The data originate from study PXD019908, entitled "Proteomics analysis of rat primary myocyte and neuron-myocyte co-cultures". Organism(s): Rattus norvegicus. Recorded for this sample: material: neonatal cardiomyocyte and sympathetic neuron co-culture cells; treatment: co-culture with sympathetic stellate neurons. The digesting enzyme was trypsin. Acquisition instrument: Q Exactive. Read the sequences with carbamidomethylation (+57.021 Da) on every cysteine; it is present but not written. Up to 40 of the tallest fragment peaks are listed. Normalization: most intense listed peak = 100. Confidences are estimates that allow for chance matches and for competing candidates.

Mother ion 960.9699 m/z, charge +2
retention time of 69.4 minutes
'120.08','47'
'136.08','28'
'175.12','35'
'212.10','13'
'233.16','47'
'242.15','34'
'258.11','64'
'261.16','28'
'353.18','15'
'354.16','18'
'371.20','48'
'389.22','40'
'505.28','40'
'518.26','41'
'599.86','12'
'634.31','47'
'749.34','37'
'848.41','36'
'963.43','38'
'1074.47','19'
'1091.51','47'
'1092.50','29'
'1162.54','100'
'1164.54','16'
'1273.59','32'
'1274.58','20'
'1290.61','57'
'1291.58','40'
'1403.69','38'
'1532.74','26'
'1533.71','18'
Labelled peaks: 120.08 (Imm-F); 175.12 (y1); 233.16 (a2); 242.15 (LQ internal); 258.11 (QE internal); 261.16 (b2); 353.18 (LQE-H2O internal); 371.20 (LQE internal); 389.22 (b3); 505.28 (y5); 518.26 (b4); 634.31 (y6); 749.34 (y7); 848.41 (y8); 963.43 (y9); 1074.47 (y10-NH3); 1091.51 (y10); 1162.54 (y11); 1273.59 (y12-NH3); 1290.61 (y12); 1403.69 (y13); 1532.74 (y14)
Matches:
1. FLQELQAQDVDEGTTAR, 0.99
Calculated monoisotopic mass: 1919.9225 Da; Precursor error: +1.4 ppm; Matched intensity: 82%; Backbone bonds with an ion: 12 of 16; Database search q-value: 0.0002; Measured neutral mass: 1919.925 Da